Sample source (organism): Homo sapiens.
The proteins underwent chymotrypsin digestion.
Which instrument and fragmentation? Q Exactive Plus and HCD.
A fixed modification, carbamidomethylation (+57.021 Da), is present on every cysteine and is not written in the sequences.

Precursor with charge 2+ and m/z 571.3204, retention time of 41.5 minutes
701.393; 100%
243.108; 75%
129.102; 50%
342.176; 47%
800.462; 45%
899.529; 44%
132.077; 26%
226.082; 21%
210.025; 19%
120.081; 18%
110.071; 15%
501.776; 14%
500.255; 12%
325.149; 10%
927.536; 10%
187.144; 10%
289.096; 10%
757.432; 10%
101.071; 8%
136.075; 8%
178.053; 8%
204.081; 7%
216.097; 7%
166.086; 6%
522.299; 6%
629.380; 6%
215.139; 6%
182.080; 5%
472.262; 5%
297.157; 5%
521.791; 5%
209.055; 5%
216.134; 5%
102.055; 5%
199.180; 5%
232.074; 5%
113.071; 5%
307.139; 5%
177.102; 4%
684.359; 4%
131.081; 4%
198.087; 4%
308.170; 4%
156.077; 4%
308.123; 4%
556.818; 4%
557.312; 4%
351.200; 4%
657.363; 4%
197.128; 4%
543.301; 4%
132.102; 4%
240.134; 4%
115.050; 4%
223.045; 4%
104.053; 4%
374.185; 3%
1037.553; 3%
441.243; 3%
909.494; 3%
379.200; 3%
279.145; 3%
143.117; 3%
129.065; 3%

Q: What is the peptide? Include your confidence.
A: NQVVPNRTTL
Assignment confidence: almost certain

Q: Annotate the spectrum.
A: 132.102 y1, 701.393 y6, 351.200 y6 2+, 800.462 y7, 899.529 y8, 243.108 b2, 342.176 b3, 441.243 b4, 909.494 b8, 215.139 y2-H2O, 684.359 y6-NH3, 226.082 b2-NH3, 325.149 b3-NH3, 197.128 int(VP), 101.071 immonium Q

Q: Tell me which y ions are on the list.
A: y1, y6, y7 and y8.

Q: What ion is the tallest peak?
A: At m/z 701.393 the ion is y6, which denotes the last 6 residues (PNRTTL), charge 1+.